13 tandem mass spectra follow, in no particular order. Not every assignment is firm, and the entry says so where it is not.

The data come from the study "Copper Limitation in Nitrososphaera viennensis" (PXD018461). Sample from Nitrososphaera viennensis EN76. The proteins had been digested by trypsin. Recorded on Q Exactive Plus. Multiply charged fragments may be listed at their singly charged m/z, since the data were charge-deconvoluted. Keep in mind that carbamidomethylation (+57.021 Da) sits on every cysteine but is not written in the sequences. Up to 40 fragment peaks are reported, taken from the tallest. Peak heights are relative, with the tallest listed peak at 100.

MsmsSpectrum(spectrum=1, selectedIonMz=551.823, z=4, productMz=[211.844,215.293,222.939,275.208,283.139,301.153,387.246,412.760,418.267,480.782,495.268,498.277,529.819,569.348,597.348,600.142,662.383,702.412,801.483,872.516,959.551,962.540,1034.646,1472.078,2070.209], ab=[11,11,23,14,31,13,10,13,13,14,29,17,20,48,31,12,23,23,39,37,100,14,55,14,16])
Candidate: VRGGQVKVPIHASNVMITGLK (confidence 90%)
Cleavages seen: 8 of 20
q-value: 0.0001
Neutral mass: 2203.263 Da
Peak annotations: int. SNV-H2O (283.139), int. SNV (301.153), b8 2+ (412.760), y4 (418.267), b5 (498.277), b6 (597.348), y6 (662.383), y20 3+ (702.412), y9 (962.540), b10 (1034.646)

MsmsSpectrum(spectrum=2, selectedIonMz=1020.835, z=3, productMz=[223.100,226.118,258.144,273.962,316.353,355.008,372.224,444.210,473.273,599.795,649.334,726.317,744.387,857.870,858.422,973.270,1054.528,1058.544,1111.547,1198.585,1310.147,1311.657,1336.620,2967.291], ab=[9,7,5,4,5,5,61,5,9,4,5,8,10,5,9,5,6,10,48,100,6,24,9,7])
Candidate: VGTADTKANSISCTLTEISGGSSHNVTPQK (confidence 90%)
Cleavages seen: 11 of 29
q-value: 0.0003
Neutral mass: 3059.483 Da
Peak annotations: int. PQ (226.118), b3 (258.144), y3 (372.224), b5 (444.210), y4 (473.273), y12 2+ (599.795), b8 (744.387), b9 (858.422), y10 (1054.528), b11 (1058.544), y11 (1111.547), y12 (1198.585), y13 (1311.657), b27-NH3 2+ (1336.620)

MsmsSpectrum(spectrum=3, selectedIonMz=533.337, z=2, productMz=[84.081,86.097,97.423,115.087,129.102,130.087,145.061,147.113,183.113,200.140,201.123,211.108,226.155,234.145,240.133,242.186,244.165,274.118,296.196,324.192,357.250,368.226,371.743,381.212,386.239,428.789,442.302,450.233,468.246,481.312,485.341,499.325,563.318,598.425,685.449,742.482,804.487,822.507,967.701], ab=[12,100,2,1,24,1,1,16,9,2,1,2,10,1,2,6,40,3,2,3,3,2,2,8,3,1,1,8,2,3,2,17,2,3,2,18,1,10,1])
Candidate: [Gln->pyro-Glu]-QVIGSLKIPK (confidence 99%)
Cleavages seen: 8 of 9
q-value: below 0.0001
Neutral mass: 1064.659 Da
Peak annotations: K-NH3 immonium (84.081), L/I immonium (86.097), y1-H2O (129.102), y1-NH3 (130.087), int. GS (145.061), y1 (147.113), a2 (183.113), int. SL (201.123), b2 (211.108), y2-H2O (226.155), int. LK (242.186), y2 (244.165), a3 (296.196), b3 (324.192), y3 (357.250), y7 2+ (371.743), b4 (381.212), int. GSLK (386.239), int. SLKI (442.302), b5-H2O (450.233), b5 (468.246), y4 (485.341), b6-H2O (563.318), y5 (598.425), y6 (685.449), y7 (742.482), b8-H2O (804.487), b8 (822.507)

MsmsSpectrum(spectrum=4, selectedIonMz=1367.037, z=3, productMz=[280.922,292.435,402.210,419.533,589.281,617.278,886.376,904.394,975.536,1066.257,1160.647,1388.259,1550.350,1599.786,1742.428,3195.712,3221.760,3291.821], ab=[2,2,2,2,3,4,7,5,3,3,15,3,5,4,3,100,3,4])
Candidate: MELGWGTEPPLLGQMNTVVVEVTRVSDGKPVANAFASAK (confidence 60%)
Neutral mass: 4098.089 Da
Peak annotations: a5 (589.281), b5 (617.278), b8-H2O (886.376), b8 (904.394), y10 (975.536), y12 (1160.647), y31 (3195.712)

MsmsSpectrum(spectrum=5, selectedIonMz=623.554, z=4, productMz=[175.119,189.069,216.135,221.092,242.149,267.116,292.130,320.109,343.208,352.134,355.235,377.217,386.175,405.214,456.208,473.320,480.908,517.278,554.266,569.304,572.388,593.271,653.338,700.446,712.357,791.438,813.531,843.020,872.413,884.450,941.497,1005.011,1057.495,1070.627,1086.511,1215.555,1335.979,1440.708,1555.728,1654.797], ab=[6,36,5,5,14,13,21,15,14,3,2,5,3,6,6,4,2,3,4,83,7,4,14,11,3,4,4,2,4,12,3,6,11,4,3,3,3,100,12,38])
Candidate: MGMYGALIVDPKDDSNSKPEPAR (confidence 99%)
Cleavages seen: 11 of 22
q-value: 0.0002
Neutral mass: 2490.187 Da
Peak annotations: y1 (175.119), b2 (189.069), int. SK (216.135), int. YG (221.092), int. GAL (242.149), int. YGA (292.130), b3 (320.109), y3 (343.208), int. GMY (352.134), int. GALI (355.235), int. YGAL (405.214), int. DPKD (456.208), y13 3+ (480.908), y5 (569.304), y16 2+ (884.450), y19 2+ (1005.011), y11 (1215.555), y13 (1440.708), y14 (1555.728), y15 (1654.797)

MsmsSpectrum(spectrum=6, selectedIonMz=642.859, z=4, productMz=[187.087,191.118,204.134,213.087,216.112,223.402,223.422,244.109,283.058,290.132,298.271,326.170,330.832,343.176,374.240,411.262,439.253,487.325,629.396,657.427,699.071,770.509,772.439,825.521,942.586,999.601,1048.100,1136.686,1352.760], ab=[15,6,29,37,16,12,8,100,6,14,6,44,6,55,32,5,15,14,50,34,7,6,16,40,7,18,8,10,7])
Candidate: VGWMPDLLLGHNVHGATIGIIGLGK (confidence 90%)
Cleavages seen: 10 of 24
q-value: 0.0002
Neutral mass: 2567.407 Da
Peak annotations: y2 (204.134), int. PDL (326.170), b3 (343.176), y4 (374.240), int. PDLL (439.253), y5 (487.325), y7 (657.427), y21 3+ (699.071), y8 (770.509), y16 2+ (772.439), y10 (942.586), y21 2+ (1048.100), y12 (1136.686)

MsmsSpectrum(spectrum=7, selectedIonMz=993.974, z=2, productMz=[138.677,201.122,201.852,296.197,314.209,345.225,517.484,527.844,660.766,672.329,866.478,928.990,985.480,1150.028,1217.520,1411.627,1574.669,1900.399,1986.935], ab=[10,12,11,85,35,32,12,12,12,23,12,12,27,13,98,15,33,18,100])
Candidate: VTLVYGHGTEEEPDDVAR (confidence 90%)
Cleavages seen: 7 of 17
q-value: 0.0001
Neutral mass: 1985.933 Da
Peak annotations: b2 (201.122), b3-H2O (296.197), b3 (314.209), y3 (345.225), y6 (672.329), y11 (1217.520), y13 (1411.627), y14 (1574.669), parent (1986.935)

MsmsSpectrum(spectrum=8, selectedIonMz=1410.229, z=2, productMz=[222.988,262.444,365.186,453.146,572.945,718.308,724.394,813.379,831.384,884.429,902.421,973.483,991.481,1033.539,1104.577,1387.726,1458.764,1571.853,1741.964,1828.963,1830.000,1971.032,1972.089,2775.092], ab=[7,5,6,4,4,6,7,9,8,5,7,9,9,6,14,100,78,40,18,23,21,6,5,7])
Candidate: TTMSDSLLAASGIIAPSVAGQALALDSMK (confidence 90%)
Cleavages seen: 8 of 28
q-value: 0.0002
Neutral mass: 2818.443 Da
Peak annotations: y3 (365.186), b7-H2O (718.308), b8-H2O (831.384), b9-H2O (902.421), b10 (991.481), y10 (1033.539), y11 (1104.577), y14 (1387.726), y15 (1458.764), y16 (1571.853), y18 (1741.964)

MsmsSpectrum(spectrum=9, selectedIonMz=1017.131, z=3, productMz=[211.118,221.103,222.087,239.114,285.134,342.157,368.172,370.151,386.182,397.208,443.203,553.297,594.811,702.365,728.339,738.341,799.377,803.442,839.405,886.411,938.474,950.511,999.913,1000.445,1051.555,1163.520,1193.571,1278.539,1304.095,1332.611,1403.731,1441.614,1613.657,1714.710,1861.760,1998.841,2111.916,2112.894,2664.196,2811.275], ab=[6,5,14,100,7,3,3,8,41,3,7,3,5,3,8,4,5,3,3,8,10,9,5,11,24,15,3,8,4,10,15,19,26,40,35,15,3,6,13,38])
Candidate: THFGPIDAVIHFTGDYDYNSAFSTMSR (confidence 99%)
Cleavages seen: 16 of 26
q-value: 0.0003
Neutral mass: 3048.371 Da
Peak annotations: a2 (211.118), b2-H2O (221.103), b2 (239.114), int. HF (285.134), int. HFG (342.157), b3-H2O (368.172), b3 (386.182), int. PIDA (397.208), b4 (443.203), b11 2+ (594.811), y6 (728.339), y7 (799.377), b8 (839.405), y8 (886.411), b9 (938.474), y17 2+ (999.913), y9 (1000.445), b10 (1051.555), y10 (1163.520), y11 (1278.539), y23 2+ (1304.095), y24 2+ (1332.611), y12 (1441.614), y14 (1613.657), y15 (1714.710), y16 (1861.760), y17 (1998.841), y18 (2111.916), y24 (2664.196), y25 (2811.275)

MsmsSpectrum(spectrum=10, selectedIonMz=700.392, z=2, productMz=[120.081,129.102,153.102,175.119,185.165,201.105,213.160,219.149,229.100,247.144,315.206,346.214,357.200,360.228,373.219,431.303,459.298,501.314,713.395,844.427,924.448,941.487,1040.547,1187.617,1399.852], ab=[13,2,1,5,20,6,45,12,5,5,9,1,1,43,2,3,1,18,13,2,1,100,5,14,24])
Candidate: IVFVPMPDKPTR (confidence 99%)
Cleavages seen: 8 of 11
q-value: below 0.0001
Neutral mass: 1398.769 Da
Peak annotations: F immonium (120.081), y1 (175.119), a2 (185.165), int. PM-CO (201.105), b2 (213.160), int. VF-CO (219.149), int. PM (229.100), int. VF (247.144), int. VFV (346.214), y6 2+ (357.200), b3 (360.228), y3 (373.219), a4 (431.303), b4 (459.298), y4 (501.314), y6 (713.395), y7 (844.427), y8 (941.487), y9 (1040.547), y10 (1187.617)

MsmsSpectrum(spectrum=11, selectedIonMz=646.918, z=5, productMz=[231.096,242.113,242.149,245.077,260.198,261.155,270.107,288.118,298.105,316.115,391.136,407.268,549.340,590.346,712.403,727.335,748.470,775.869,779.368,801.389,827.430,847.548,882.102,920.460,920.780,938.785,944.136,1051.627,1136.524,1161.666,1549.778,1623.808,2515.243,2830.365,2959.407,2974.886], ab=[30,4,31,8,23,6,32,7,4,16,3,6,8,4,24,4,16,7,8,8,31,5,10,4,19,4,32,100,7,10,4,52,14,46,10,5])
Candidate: IGTEADELGTRVSYDGRPENDKDYAAFLK (confidence 90%)
Cleavages seen: 12 of 28
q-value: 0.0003
Neutral mass: 3229.554 Da
Peak annotations: int. TE (231.096), int. DE (245.077), y2 (260.198), int. GTE-H2O (270.107), int. GTE (288.118), int. EAD-H2O (298.105), int. EAD (316.115), y3 (407.268), y5 (549.340), y6 (712.403), y21 3+ (801.389), y7 (827.430), y23 3+ (882.102), y24 3+ (920.460), y25 3+ (944.136), y13-NH3 (1549.778), y14 (1623.808), y22 (2515.243), y25 (2830.365), y26 (2959.407)

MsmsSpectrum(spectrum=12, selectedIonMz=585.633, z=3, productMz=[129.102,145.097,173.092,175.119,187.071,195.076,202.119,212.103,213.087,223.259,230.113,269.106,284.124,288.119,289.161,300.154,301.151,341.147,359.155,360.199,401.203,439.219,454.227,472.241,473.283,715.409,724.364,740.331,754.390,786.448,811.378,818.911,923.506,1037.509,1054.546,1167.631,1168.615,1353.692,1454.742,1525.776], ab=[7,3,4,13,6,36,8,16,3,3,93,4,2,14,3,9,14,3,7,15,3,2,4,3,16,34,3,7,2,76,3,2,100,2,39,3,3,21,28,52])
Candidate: TQATGELMHAELLANR (confidence 99%)
Cleavages seen: 12 of 15
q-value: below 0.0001
Neutral mass: 1753.877 Da
Peak annotations: int. AT-CO (145.097), int. AT (173.092), y1 (175.119), int. GE (187.071), a2 (202.119), b2-H2O (212.103), b2-NH3 (213.087), b2 (230.113), int. MH (269.106), b3-NH3 (284.124), int. TGE (288.119), y2 (289.161), int. GEL (300.154), b3 (301.151), int. ATGE (359.155), y3 (360.199), int. TGEL (401.203), y4 (473.283), y6 (715.409), y14-H2O 2+ (754.390), y7 (786.448), y15-NH3 2+ (818.911), y8 (923.506), y9 (1054.546), y10 (1167.631), y12 (1353.692), y13 (1454.742), y14 (1525.776)

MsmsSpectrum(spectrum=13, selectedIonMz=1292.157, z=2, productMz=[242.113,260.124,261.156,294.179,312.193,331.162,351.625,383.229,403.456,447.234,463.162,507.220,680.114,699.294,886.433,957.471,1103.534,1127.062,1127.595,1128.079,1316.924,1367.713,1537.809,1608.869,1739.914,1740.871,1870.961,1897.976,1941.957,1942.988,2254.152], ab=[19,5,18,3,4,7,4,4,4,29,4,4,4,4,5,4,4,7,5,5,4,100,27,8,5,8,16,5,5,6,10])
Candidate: STAAPLTAMMAGLPPARQEEIWNK (confidence 90%)
Cleavages seen: 11 of 23
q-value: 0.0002
Neutral mass: 2582.299 Da
Peak annotations: b3-H2O (242.113), b3 (260.124), y2 (261.156), int. PLT-H2O (294.179), int. PLT (312.193), b4 (331.162), int. APLT (383.229), y3 (447.234), b10-H2O (957.471), b12 (1103.534), y20 2+ (1127.062), y11 (1367.713), y13 (1537.809), y14 (1608.869), y15 (1739.914), y16 (1870.961), y17 (1941.957)